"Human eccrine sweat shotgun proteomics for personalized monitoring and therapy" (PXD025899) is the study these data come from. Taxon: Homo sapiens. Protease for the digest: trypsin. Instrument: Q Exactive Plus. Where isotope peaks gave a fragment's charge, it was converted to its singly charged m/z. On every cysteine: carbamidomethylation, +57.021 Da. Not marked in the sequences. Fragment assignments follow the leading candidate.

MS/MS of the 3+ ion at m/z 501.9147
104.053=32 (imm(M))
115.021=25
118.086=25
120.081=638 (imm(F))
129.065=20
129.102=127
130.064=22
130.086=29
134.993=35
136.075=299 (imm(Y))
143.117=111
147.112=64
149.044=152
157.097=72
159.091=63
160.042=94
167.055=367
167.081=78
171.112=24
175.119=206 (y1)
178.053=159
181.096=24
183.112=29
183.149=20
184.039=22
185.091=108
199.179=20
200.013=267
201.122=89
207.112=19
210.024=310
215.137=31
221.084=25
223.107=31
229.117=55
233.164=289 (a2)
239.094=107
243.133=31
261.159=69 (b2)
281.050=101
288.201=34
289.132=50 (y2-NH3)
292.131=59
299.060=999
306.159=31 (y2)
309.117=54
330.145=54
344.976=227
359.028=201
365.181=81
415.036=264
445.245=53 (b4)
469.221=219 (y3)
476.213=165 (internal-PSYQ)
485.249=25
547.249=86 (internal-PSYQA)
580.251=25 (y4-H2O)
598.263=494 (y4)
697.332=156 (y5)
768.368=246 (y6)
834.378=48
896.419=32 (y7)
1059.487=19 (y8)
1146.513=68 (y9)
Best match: FLPSYQAVEYMR
P(correct): 99%
Not ruled out: none found
Modifications: none
Monoisotopic mass: 1502.7228 Da
Explained intensity: 40%
Bonds covered: 10 of 11
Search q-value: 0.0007
Source protein: N(4)-(beta-N-acetylglucosaminyl)-L-asparaginase (AGA, P20933)
Position in protein: 266-277
Order not fixed by the main ion series: F1-L2